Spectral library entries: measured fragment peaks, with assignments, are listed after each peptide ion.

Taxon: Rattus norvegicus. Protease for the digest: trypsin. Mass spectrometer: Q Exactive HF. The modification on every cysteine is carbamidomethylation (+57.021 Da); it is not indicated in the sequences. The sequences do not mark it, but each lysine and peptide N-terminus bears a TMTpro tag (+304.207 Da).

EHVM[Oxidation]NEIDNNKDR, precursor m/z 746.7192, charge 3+
110.071(0.03)[immonium H] 175.119(0.14)[y1]
230.170(0.04) 434.257(0.09)[b1]
543.321(0.04)[a2] 571.316(0.10)[b2]
642.390(0.10)[a3] 670.384(0.06)[b3]
794.411(0.05) 950.534(0.21)[y5]
996.507(0.05)[b6-CH4SO] 1065.561(0.04)[y6]
1178.645(0.06)[y7] 1224.619(0.07)[b8-CH4SO]
1232.654(0.04) 1288.615(0.03)[b8]
1347.645(0.03) 1418.719(0.04)
1421.733(0.03)[y9] 1504.767(0.08)[y10-CH4SO]
1603.836(0.06)[y11-CH4SO] 1740.894(0.10)[y12-CH4SO]
1842.891(0.04) 1853.869(0.06)
1861.897(0.08) 1944.979(0.07)
1995.986(0.12) 2000.006(0.18)
2013.004(0.37) 2017.019(0.83)
2044.009(0.10) 2064.002(0.14)
2076.999(0.13) 2081.016(0.28)
2103.108(0.07) 2156.117(0.05)
2173.141(1.00) 2220.122(0.04)
2222.113(0.03) 2237.138(0.38)
Assignment confidence: confident, 99%

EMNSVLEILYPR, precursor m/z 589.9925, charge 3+
120.081(0.07) 136.076(0.08)[immonium Y]
140.082(0.03) 175.119(0.15)[y1]
184.072(0.06) 215.139(0.12)[internal-LE-CO]
243.134(0.22)[internal-LE] 255.145(0.27)[y2-NH3]
272.172(0.24)[y2] 305.214(0.04)[intact tag]
356.218(0.11)[internal-LEI] 410.221(0.04)
418.208(0.08)[y3-NH3] 434.257(0.29)[b1]
435.235(0.37)[y3] 451.320(0.05)
459.289(0.04) 548.319(0.51)[y4]
565.297(0.30)[b2] 651.345(0.04)[a3]
661.402(0.58)[y5] 679.340(0.47)[b3]
738.378(0.14)[a4] 747.359(0.04)
748.362(0.93)[b4-H2O] 765.370(0.05)
766.372(1.00)[b4] 772.434(0.09)[y6-H2O]
790.445(0.73)[y6] 820.418(0.07)
837.446(0.11)[a5] 847.430(0.18)[b5-H2O]
848.416(0.05)[b5-NH3] 865.440(0.51)[b5]
903.529(0.92)[y7] 978.525(0.10)[b6]
1002.598(0.06)[y8] 1089.633(0.03)[y9]
1107.567(0.15)[b7] 1417.843(0.04)
Assignment confidence: confident, 99%

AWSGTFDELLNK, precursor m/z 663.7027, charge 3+
120.081(0.61)[immonium F] 199.180(0.04)
230.170(0.07) 233.180(0.04)
245.077(0.21)[internal-DE] 263.103(0.17)[internal-FD]
305.214(0.17)[intact tag] 364.150(0.07)[internal-TFD]
376.251(0.24)[b1] 388.288(0.14)
392.145(0.08)[internal-FDE] 451.320(0.42)[y1]
548.336(0.15)[y2-NH3] 562.331(0.31)[b2]
564.360(0.05) 565.363(1.00)[y2]
576.329(0.09) 631.353(0.04)[b3-H2O]
649.363(0.29)[b3] 661.420(0.08)[y3-NH3]
678.447(0.54)[y3] 688.374(0.08)[b4-H2O]
706.384(0.38)[b4] 761.427(0.08)
763.401(0.05) 779.437(0.12)[a5]
789.421(0.44)[b5-H2O] 791.531(0.09)[y4]
807.432(0.72)[b5] 908.494(0.11)
926.506(0.06)[a6] 936.490(0.13)[b6-H2O]
954.500(0.21)[b6] 1051.516(0.30)[b7-H2O]
1069.527(0.43)[b7] 1170.571(0.09)[a8]
1180.560(0.07)[b8-H2O] 1198.570(0.67)[b8]
1311.655(0.08)[b9] 1325.753(0.06)
Assignment confidence: confident, 99%